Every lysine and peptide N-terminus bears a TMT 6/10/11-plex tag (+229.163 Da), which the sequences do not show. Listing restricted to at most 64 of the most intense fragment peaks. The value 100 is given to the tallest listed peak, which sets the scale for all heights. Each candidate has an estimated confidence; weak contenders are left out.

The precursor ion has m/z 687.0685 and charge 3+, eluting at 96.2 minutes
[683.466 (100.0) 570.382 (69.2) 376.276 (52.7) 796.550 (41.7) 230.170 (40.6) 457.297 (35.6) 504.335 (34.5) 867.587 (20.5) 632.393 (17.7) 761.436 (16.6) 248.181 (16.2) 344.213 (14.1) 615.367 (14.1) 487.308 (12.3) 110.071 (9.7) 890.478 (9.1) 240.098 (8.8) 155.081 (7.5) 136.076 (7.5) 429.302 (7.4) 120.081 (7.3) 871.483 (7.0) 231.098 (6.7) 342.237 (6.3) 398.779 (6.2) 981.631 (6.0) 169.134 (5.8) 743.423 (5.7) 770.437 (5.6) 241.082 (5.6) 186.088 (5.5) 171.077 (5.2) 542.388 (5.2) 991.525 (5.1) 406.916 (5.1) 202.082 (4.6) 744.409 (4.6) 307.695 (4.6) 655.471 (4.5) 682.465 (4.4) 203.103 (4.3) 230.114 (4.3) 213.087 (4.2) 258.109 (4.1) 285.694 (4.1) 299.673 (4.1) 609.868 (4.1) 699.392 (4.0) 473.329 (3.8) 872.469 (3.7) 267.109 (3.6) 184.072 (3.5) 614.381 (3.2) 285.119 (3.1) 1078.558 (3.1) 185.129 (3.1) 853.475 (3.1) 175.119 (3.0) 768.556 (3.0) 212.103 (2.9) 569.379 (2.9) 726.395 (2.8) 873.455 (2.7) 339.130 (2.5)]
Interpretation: NLLLLANSTEEQQK
Confidence: near certain, 99%
Molecular formula: C84[13C]8H157N21[15N]2O29 | Calculated mass: 2058.1727 Da | Intensity explained: 80% | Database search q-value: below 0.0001 | Order not shown by the fragments: none
Peak annotations:
683.466	b4
570.382	b3
376.276	y1
796.550	b5
230.170	tag ion
457.297	b2
504.335	y2
867.587	b6
632.393	y3
761.436	y4
344.213	b1
615.367	y3-NH3
487.308	y2-NH3
890.478	y5
240.098	EQ-H2O internal
429.302	a2
231.098	TE internal
981.631	b7
743.423	y4-H2O
186.088	AN internal
542.388	a3
991.525	y6
202.082	NS internal
744.409	y4-NH3
655.471	a4
203.103	TE-CO internal
230.114	EQ-CO internal
213.087	TE-H2O internal
258.109	EQ internal
872.469	y5-H2O
184.072	NS-H2O internal
614.381	y3-H2O
1078.558	y7
185.129	LA internal
768.556	a5
873.455	y5-NH3

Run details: The material is from Homo sapiens. Digested with trypsin. Tandem mass spectra were obtained on LTQ Orbitrap by means of HCD fragmentation.